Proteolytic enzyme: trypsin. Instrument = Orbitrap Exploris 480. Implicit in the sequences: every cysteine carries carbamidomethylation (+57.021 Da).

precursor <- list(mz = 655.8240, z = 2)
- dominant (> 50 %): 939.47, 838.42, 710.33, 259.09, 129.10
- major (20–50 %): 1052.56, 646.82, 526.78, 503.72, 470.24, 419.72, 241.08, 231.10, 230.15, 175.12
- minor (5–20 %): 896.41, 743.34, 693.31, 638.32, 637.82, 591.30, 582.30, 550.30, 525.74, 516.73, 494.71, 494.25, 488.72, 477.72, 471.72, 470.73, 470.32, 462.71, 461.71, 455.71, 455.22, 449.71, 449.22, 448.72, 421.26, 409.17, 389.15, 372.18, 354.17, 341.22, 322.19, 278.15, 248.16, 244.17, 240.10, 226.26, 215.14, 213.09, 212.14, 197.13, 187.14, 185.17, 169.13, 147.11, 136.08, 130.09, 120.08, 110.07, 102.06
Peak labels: [(102.06, "a1"), (120.08, "immonium F"), (175.12, "y1"), (187.14, "int(LT-28)"), (197.13, "int(LT-18)"), (212.14, "int(TK-18)"), (215.14, "int(LT)"), (230.15, "int(TK)"), (231.10, "a2"), (241.08, "b2-18"), (259.09, "b2"), (322.19, "y2"), (354.17, "b3-18"), (372.18, "b3"), (389.15, "int(CEV)"), (419.72, "y6^2+"), (421.26, "y3"), (455.22, "b4-18"), (470.24, "y7^2+"), (526.78, "y8^2+"), (550.30, "y4"), (582.30, "y9-18^2+"), (591.30, "y9^2+"), (646.82, "precursor-18^2+"), (693.31, "y5-17"), (710.33, "y5"), (743.34, "b6-18"), (838.42, "y6"), (939.47, "y7"), (1052.56, "y8")]
Potential peptides: {"EQ(+0.98)LTKCEVFR": "99%"}
Explained intensity: 63%
Bonds covered: 9 of 9
Species: Bos taurus
Neutral mass: 1309.633 Da
Residues whose order the peaks leave open: none